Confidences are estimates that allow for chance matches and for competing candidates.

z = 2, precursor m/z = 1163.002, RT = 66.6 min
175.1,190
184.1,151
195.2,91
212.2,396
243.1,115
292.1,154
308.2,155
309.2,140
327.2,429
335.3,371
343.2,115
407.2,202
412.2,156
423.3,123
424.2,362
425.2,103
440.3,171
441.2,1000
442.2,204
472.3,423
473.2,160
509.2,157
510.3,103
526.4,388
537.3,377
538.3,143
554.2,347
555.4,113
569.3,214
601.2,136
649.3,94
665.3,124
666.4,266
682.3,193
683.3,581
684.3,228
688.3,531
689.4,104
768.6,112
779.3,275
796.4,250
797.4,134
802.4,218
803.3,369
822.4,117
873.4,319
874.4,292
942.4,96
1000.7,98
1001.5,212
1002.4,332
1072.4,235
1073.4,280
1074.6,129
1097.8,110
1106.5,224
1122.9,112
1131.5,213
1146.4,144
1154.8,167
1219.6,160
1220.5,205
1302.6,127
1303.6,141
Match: NPNDIELYM(ox)FAQANSEHC(cam)R
How sure: 99%
PTMs: oxidation on M9 and carbamidomethylation on C18; Calculated mass: 2323.9950 Da; Intensity explained: 57%; Bonds covered: 16 of 18; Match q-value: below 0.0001; Neutral mass: 2323.989 Da; Residues whose order the peaks leave open: N1-P2, Y8-M9
Peak identities: y1 (175.1), a2 (184.1), b2-NH3 (195.2), b2 (212.2), b3-H2O (308.2), y2 (335.3), b4-NH3 (424.2), b4-NH3 isotope (425.2), b4 (441.2), b4 isotope (442.2), y3 (472.3), y3 isotope (473.2), b5 (554.2), b5 isotope (555.4), y4 (601.2), b6-H2O (665.3), b6-NH3 (666.4), b6 (683.3), b6 isotope (684.3), y5 (688.3), y5 isotope (689.4), b7-NH3 (779.3), b7 (796.4), b7 isotope (797.4), y6 (802.4), y7 (873.4), b8-NH3 (942.4), y16++ (1000.7), y8 (1001.5), y9 (1072.4), b9 (1106.5), y10 (1219.6)

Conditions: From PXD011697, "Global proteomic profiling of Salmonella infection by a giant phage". Conditions of this sample: organism: Salmonella enterica serovar Typhimurium; material: cells; medium: M9CA medium with glucose. Digested with trypsin. Spectra were acquired on Orbitrap Fusion Lumos. Expect fragment mass errors of up to 0.5 m/z.